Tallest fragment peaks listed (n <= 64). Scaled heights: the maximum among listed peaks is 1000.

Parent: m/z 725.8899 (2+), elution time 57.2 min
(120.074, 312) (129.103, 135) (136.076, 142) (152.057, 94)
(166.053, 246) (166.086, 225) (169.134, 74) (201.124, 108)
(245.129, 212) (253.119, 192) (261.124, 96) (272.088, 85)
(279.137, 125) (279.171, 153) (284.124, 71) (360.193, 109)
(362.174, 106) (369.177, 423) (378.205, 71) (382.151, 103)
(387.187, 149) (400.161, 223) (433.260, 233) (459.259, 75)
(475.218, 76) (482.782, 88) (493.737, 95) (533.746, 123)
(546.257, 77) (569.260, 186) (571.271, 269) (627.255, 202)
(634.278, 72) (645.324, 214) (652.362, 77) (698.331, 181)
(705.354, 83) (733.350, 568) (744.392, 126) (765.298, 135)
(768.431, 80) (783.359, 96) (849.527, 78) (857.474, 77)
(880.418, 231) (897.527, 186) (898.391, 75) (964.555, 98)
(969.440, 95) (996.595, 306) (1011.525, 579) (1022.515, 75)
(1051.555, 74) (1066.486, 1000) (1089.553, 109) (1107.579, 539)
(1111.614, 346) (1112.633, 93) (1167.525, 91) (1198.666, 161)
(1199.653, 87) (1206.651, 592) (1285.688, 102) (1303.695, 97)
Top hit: FPVGQRVLVDSSF
Assignment confidence: almost certain
Formula: C67H103N17O19; Calculated monoisotopic mass: 1449.7616 Da; Precursor error: +2.5 ppm; Matched intensity: 27%; Cleavages seen: 8 of 12; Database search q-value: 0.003; Protein: Cleavage and polyadenylation specificity factor subunit 1 (CPSF1, Q10570); Residues: 811-823; Organism: Homo sapiens; Precursor neutral mass: 1449.765 Da
Labelled peaks:
166.086 → y1
253.119 → y2
1107.579 → y10
1206.651 → y11
1303.695 → y12
652.362 → y12++
245.129 → b2
897.527 → b8
996.595 → b9
1111.614 → b10
1198.666 → b11
1285.688 → b12
1089.553 → y10-H2O

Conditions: The sample was prepared from Homo sapiens. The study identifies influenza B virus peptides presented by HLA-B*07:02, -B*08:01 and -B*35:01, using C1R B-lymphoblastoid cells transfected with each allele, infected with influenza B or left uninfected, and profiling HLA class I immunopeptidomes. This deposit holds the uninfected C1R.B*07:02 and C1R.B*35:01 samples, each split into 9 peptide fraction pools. Experimental condition: strain: C1R.B*35:01; material: B-lymphoblastoid cells; genotype: transfected with HLA-B*35:01; treatment: uninfected; extract: HLA class I peptides immunopurified with W6/32 antibody; fraction: pool 6. No protease step here; the peptides were measured undigested. MS/MS acquired on Q Exactive.